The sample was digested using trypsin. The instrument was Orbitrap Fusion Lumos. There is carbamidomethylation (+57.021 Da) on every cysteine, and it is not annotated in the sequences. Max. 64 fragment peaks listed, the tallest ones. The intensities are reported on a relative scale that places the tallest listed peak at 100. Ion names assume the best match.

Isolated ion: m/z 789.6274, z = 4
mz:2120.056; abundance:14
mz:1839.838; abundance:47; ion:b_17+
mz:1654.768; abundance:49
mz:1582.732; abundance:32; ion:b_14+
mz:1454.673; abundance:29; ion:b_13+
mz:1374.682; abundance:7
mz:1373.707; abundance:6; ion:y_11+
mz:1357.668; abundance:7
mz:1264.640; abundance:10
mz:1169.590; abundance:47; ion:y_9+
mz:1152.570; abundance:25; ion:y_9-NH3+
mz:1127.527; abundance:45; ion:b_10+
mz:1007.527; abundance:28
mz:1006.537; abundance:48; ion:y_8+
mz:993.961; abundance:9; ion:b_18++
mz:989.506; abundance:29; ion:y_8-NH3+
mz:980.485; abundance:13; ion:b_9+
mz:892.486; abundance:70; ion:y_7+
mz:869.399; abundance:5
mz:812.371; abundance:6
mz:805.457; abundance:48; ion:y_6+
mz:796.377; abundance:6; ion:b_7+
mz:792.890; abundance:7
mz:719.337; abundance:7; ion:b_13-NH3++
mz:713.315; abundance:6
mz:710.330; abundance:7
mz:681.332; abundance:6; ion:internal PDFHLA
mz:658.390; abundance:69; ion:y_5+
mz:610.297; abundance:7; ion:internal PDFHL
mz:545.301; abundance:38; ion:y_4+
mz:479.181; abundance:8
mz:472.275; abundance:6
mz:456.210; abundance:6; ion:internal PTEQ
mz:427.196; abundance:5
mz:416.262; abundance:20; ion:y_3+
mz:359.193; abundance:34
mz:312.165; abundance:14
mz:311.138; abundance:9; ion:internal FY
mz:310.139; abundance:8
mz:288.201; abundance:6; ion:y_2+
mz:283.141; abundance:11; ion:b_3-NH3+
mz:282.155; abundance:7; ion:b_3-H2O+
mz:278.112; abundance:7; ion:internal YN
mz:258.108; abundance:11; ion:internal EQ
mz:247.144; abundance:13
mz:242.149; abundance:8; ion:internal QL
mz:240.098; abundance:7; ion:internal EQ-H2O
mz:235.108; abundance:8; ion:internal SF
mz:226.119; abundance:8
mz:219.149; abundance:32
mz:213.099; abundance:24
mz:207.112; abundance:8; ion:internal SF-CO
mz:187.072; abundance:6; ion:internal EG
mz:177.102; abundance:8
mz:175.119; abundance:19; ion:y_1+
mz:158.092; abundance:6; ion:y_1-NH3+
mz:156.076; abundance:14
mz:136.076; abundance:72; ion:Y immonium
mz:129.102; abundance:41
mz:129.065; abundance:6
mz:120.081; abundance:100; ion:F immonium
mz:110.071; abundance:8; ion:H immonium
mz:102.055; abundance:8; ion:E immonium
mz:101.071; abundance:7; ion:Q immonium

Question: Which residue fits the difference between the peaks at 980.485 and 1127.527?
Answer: The gap is 147.042, which matches methionine (M) with oxidation, residue mass 147.035.

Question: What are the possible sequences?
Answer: GNKPDFHLAM[Oxidation]PTEQAEGFYNSFLEQLR (confidence 99%)

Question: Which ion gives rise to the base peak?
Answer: What appears at m/z 120.081 is F immonium, namely the immonium ion of phenylalanine.

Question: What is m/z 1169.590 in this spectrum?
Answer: The ion at m/z 1169.590 is y_9+, corresponding to the last 9 residues (YNSFLEQLR), charge 1+.